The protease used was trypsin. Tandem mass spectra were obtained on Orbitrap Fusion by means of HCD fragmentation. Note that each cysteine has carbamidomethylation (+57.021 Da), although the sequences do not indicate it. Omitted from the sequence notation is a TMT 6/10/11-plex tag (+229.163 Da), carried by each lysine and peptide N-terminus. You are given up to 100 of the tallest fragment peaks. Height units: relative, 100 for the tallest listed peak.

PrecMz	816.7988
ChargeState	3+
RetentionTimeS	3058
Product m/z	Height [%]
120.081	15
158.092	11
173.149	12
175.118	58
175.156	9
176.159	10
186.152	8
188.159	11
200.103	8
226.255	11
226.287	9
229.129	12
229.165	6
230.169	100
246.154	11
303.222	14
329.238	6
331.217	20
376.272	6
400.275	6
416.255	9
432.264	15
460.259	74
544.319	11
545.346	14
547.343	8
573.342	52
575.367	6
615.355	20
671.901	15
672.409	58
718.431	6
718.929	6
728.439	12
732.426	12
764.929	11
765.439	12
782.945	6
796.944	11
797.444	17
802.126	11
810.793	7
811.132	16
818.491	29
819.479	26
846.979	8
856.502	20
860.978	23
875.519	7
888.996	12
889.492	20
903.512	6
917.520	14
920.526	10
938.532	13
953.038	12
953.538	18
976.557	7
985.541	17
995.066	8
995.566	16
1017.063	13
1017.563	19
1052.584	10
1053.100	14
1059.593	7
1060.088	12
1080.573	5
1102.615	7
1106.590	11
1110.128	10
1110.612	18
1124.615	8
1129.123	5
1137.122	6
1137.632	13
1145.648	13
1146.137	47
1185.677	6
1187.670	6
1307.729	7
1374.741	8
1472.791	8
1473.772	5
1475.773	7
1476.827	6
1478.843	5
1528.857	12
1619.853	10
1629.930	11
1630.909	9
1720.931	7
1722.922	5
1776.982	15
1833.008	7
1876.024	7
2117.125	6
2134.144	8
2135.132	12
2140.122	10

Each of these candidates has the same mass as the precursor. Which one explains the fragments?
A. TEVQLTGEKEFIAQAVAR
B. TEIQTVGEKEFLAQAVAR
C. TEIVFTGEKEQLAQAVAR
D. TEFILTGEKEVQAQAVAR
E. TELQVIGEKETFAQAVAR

C
b and y ions matched to peaks: 18 for A, 21 for B, 32 for C, 14 for D and 18 for E.

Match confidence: almost certain, 99%
Peak assignments: 120.081 = immonium F; 158.092 = y1-NH3; 175.118 = y1; 200.103 = int. AQ; 229.129 = y2-NH3; 230.169 = intact tag; 246.154 = y2; 303.222 = a1; 331.217 = b1; 416.255 = y4; 432.264 = a2; 460.259 = b2; 544.319 = y5; 545.346 = a3; 573.342 = b3; 615.355 = y6; 671.901 = y10++; 672.409 = b4; 728.439 = y7; 732.426 = b9++; 764.929 = y12++; 796.944 = b10++; 797.444 = b10++ 13C; 810.793 = precursor-H2O+++; 811.132 = precursor-H2O+++ 13C; 819.479 = b5; 856.502 = y8; 860.978 = b11++; 888.996 = y14++; 889.492 = y14++ 13C; 917.520 = b12++; 920.526 = b6; 938.532 = y15++; 953.038 = b13++; 953.538 = b13++ 13C; 985.541 = y9; 995.066 = y16++; 995.566 = y16++ 13C; 1017.063 = b14++; 1017.563 = b14++ 13C; 1052.584 = b15++; 1059.593 = y17++; 1060.088 = y17++ 13C; 1106.590 = b8; 1129.123 = b17-NH3++; 1137.632 = b17++; 1528.857 = y12; 1720.931 = b11; 1776.982 = y14